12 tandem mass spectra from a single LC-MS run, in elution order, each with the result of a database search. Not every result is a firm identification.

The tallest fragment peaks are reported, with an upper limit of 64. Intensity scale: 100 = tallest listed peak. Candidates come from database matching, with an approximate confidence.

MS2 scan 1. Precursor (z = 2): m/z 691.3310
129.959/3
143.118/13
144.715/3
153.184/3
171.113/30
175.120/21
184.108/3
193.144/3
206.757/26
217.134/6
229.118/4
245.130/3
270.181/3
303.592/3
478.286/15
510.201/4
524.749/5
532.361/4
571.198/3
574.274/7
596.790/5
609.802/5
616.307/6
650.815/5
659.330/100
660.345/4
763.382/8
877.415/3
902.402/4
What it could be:
1) VAVENM(ox)EDFRR	good, 90%
Peak assignments: y1 175.120; y3 478.286; b2 171.113; b3 270.181; a2 143.118; precursor-CH4SO(2+) 659.330

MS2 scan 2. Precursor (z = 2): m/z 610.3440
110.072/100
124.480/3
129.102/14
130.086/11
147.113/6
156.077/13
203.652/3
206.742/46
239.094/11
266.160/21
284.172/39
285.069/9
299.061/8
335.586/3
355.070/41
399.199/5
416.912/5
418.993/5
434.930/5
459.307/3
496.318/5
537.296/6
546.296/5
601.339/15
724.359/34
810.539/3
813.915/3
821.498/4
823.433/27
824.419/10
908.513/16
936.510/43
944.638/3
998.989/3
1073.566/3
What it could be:
1) (ac)-AERPLDVIHK	firm, 99%
Peak assignments: y1 147.113; y2 284.172; y4 496.318; y7 821.498; b3 399.199; b6 724.359; b7 823.433; b8 936.510; b9 1073.566; b9(2+) 537.296; y1-H2O 129.102; y1-NH3 130.086; y2-H2O 266.160; a8 908.513; precursor-H2O(2+) 601.339; immonium H 110.072

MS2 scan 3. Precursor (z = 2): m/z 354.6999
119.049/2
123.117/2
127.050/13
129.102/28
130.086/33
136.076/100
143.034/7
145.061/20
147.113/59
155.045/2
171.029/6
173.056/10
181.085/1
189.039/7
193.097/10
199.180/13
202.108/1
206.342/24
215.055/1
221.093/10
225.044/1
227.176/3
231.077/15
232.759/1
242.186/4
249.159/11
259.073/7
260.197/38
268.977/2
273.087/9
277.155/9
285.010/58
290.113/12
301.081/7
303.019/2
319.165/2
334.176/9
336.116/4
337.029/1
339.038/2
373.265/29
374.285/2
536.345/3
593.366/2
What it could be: unassigned

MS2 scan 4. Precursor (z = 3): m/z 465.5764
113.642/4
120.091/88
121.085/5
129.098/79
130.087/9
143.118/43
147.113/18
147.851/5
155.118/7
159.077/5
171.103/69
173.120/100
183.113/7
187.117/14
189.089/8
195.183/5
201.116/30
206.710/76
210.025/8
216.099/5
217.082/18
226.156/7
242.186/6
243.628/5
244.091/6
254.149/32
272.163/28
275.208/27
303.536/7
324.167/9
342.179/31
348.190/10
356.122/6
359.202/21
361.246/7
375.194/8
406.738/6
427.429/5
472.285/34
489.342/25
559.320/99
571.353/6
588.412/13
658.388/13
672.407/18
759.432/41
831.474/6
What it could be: no confident match

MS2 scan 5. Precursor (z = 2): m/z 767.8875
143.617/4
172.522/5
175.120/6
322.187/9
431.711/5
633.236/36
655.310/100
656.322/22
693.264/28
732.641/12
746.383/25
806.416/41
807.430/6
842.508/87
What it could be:
1) (ac)-M(ox)ENPYEIVGVVAR	tentative, 60%
Peak assignments: y1 175.120; y8 842.508; b5 693.264

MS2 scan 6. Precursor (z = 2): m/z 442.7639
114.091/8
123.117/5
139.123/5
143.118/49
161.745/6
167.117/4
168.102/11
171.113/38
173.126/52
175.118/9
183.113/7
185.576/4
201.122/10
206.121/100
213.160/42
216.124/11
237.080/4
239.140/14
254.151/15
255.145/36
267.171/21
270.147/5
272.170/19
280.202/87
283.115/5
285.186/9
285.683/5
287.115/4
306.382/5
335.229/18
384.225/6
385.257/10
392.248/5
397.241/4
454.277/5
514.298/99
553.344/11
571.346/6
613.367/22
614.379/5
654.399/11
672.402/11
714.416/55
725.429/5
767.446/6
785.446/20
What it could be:
1) DGIITLPR	speculative, 25%
Peak assignments: y1 175.118; y2 272.170; y3 385.257; b6 613.367; y2-NH3 255.145

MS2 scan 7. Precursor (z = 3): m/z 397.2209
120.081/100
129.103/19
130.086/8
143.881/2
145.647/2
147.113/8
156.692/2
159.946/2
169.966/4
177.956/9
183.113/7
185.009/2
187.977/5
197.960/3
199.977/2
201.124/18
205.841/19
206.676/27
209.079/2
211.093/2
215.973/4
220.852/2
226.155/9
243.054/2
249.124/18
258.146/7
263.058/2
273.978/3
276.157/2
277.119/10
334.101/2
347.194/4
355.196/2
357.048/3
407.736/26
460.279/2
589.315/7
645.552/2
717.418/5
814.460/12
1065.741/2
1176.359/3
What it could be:
1) FEVPKELAEK	firm, 99%
Peak assignments: y1 147.113; y2 276.157; y3 347.194; y4 460.279; y5 589.315; y6 717.418; y7 814.460; y7(2+) 407.736; b2 277.119; y1-H2O 129.103; y1-NH3 130.086; y2-H2O 258.146; a2 249.124; int(PK) 226.155; int(PKE) 355.196; immonium F 120.081

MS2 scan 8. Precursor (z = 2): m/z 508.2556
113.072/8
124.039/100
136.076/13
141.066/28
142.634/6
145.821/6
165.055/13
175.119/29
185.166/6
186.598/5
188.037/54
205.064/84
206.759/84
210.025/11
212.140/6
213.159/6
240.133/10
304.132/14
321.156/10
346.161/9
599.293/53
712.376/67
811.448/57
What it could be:
1) GM(ox)VINFYR	firm, 99%
Peak assignments: y1 175.119; y4 599.293; y5 712.376; y6 811.448; b2 205.064; b3 304.132; y2-NH3 321.156; b2-CH4SO 141.066; b3-CH4SO 240.133; int(VI-CO) 185.166; int(VI) 213.159; immonium Y 136.076

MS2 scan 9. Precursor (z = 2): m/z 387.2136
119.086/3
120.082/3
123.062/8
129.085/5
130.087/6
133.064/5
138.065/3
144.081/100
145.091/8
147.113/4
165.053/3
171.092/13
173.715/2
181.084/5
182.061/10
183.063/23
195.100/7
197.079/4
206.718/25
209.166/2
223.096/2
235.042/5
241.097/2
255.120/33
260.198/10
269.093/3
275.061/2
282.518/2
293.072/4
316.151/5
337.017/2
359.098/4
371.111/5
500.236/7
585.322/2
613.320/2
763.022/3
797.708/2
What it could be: not identified

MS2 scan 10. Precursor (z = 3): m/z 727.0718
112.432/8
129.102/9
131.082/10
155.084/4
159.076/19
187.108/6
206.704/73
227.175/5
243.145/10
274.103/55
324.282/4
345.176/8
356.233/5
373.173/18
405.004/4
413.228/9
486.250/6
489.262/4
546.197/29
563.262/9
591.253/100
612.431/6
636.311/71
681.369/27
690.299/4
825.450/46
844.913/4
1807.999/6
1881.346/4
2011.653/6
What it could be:
1) SADVIIINKIDTAPPENIQK	good, 90%
Peak assignments: y7 825.450; y7(2+) 413.228; b2 159.076; b3 274.103; b4 373.173; b5 486.250; y1-H2O 129.102; a2 131.082; a4 345.176

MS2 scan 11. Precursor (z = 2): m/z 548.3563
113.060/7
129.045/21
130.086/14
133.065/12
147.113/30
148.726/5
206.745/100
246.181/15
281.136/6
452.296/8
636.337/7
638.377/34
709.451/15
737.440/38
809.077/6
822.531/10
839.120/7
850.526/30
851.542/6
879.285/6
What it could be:
1) RVPVWVIVK	firm, 99%
Peak assignments: y1 147.113; y2 246.181; b4 452.296; b5 638.377; b6 737.440; b7 850.526; y1-NH3 130.086; a6 709.451; a7 822.531

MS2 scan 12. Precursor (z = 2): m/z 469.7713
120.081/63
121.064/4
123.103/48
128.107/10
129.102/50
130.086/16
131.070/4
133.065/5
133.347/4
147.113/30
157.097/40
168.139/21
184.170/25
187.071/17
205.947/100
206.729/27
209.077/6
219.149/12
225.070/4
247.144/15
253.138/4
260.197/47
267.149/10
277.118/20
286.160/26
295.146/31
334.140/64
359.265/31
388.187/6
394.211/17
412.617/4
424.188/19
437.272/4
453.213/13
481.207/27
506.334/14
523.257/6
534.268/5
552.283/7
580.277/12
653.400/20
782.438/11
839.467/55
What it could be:
1) VGEFFVLK	firm, 99%
Peak assignments: y1 147.113; y2 260.197; y3 359.265; y4 506.334; y5 653.400; y6 782.438; y7 839.467; b2 157.097; b5 580.277; y1-NH3 130.086; a2 129.102; a5 552.283; int(GE) 187.071; int(FV-CO) 219.149; int(FV) 247.144; int(FF-CO) 267.149; int(EF) 277.118; int(FF) 295.146; int(GEF) 334.140; int(FFV) 394.211; int(EFF) 424.188; int(GEFF) 481.207; int(EFFV) 523.257; immonium F 120.081

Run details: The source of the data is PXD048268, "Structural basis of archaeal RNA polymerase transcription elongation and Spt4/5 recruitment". The biological material was derived from Pyrococcus furiosus. His-tag pulldown on MagneHis beads from lysed cells, acetone precipitation, SDS-PAGE with 23 gel slices, in-gel trypsin digestion, C18 nanoLC, Q Exactive HF DDA Top30; Mascot-merged results per lane. Recorded for this sample: strain: HisOnly; material: His-tag affinity eluate from cell lysate; genotype: plasmid expressing 6xHis-tag only; treatment: pulldown bait: His-tag only (control); time: 12 hours growth; medium: half-strength SME with yeast extract, peptone, pyruvate; setting: 95 °C, anaerobic. Proteolysis: trypsin. MS used: Q Exactive HF.